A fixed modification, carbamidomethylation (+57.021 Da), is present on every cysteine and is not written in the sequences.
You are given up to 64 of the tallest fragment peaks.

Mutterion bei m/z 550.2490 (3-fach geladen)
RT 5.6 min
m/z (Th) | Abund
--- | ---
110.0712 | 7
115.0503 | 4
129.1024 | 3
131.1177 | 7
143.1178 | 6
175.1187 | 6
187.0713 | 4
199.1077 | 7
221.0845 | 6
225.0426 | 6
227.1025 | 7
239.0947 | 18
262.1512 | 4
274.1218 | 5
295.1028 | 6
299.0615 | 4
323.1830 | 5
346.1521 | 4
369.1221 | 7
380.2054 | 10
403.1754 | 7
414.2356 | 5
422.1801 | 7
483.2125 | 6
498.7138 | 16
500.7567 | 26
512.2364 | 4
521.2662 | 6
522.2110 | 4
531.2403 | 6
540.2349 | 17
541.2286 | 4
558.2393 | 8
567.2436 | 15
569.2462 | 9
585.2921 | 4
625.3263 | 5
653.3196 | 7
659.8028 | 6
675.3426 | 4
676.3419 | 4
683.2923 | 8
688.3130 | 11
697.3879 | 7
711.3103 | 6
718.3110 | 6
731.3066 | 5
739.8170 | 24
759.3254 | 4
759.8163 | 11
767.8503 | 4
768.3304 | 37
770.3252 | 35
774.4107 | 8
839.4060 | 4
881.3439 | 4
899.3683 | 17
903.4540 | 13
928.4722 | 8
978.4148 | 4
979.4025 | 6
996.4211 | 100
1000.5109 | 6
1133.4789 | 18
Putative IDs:
- ICK(gg)HPESNFCSR | 99%
Modifications: a diglycine remnant of ubiquitin on K3; Molecular formula: C67H105N23O22S2; Mass error: +0.3 ppm; Matched intensity: 60%; From protein: Alcohol dehydrogenase 1 (Adh1, P00329); Neutral mass: 1647.725 Da
Peak assignments:
y(8)	996.4211
y(11)(2+)	768.3304
y(6)	770.3252
y(9)	1133.4789
int. CK(gg)H	540.2349
y(7)	899.3683
y(8)(2+)	498.7138
y(9)(2+)	567.2436
y(11)-NH3(2+)	759.8163
y(10)(2+)	688.3130
int. K(gg)H	380.2054
y(4)	569.2462
y(5)	683.2923
y(9)-H2O(2+)	558.2393
int. PE	227.1025
y(3)	422.1801
int. PE-CO	199.1077
int. CK(gg)	403.1754
b(4)	653.3196
imm H	110.0712
y(1)	175.1187
y(8)-NH3	979.4025
a(4)	625.3263
b(2)	274.1218
y(8)-H2O	978.4148
y(11)-H2O(2+)	759.3254
y(2)	262.1512

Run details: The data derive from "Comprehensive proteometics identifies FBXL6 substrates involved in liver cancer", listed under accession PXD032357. The sample under study is from Mus musculus. Conditions of this sample: material: liver tissue; health: normal tissue. The protease used was trypsin. The instrument in this experiment was Orbitrap Fusion; ions were fragmented by HCD.